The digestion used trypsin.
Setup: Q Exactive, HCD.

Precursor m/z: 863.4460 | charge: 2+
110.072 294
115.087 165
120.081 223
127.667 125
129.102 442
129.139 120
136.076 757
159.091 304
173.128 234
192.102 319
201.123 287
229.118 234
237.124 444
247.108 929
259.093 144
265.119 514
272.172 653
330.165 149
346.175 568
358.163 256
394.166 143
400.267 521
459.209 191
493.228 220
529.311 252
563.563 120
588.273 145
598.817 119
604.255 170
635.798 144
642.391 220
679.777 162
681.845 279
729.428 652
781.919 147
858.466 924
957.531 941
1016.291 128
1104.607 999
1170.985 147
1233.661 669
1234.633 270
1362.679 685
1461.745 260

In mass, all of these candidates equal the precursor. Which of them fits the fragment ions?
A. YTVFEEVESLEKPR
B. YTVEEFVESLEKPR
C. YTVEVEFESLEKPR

Option B: YTVEEFVESLEKPR. Matched b and y ions by option: 12 for A, 15 for B and 13 for C.

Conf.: 99%
Interpreted peaks: imm. F = 120.081, imm. Y = 136.076, internal-TV-28 = 173.128, internal-TV = 201.123, internal-VE = 229.118, a2 = 237.124, b2-18 = 247.108, internal-EE = 259.093, b2 = 265.119, y2 = 272.172, internal-TVE = 330.165, b3-18 = 346.175, internal-VEE = 358.163, y3 = 400.267, internal-TVEE = 459.209, b4 = 493.228, y4 = 529.311, b5-18 = 604.255, y5 = 642.391, y11^2 = 681.845, y6 = 729.428, y13^2 = 781.919, y7 = 858.466, y8 = 957.531, y9 = 1104.607, y10 = 1233.661, y11 = 1362.679, y12 = 1461.745